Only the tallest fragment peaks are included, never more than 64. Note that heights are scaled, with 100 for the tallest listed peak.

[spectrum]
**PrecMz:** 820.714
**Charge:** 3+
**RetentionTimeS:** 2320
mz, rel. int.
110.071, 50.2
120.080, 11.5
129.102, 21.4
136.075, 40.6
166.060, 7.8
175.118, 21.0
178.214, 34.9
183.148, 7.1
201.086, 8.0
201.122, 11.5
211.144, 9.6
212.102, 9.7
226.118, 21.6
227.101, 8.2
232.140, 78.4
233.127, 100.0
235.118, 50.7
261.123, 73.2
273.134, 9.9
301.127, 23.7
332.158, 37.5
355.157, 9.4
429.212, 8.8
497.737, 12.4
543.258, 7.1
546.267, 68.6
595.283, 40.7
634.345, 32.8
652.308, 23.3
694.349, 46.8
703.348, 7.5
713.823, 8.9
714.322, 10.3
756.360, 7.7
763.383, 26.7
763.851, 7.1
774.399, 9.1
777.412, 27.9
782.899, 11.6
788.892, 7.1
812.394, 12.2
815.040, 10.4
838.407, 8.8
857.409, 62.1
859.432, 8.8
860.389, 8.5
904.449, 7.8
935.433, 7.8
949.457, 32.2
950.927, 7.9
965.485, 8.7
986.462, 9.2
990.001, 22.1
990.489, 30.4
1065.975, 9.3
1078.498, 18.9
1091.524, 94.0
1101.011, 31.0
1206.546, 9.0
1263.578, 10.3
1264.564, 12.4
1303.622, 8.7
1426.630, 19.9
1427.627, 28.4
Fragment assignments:
y1 +R: 175.118
y2 +G: 232.140
y5 +TFD: 595.283
y6 +V: 694.349
y7 +Y: 857.409
y7^2: 429.212
y8^2 +H: 497.737
y9 +P: 1091.524
y9^2: 546.267
y10 +D: 1206.546
y11 +G: 1263.578
y12 +Y: 1426.630
y12^2: 713.823
b2 +PY: 261.123
b3 +A: 332.158
b9: 935.433
b6-18: 543.258
a2: 233.127
p-17^3: 815.040
internal VT: 201.122
internal PH: 235.118
internal HY-28: 273.134
internal HY: 301.127
immonium H: 110.071
immonium F: 120.080
immonium Y: 136.075
y12^2 M+1: 714.322
y11 M+1: 1264.564
y12 M+1: 1427.627
Candidate: PYAGTATC[Carbamidomethyl]LVYGDPHYVTFDGR (near certain, 99%)
Calculated monoisotopic mass: 2459.1216 Da
Matched intensity: 65%
Observed mass: 2459.120 Da
Specificity: one end was not made by the enzyme
Order taken from the database: P1-Y2, G4-L9, T18-D20

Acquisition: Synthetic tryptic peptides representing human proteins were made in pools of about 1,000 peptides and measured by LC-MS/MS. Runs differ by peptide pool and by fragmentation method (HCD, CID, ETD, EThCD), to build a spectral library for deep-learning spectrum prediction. Sample details: run type: standard; material: synthetic tryptic peptide pool. Setup: Orbitrap Fusion ETD, HCD. Sample: chemically synthesised peptides.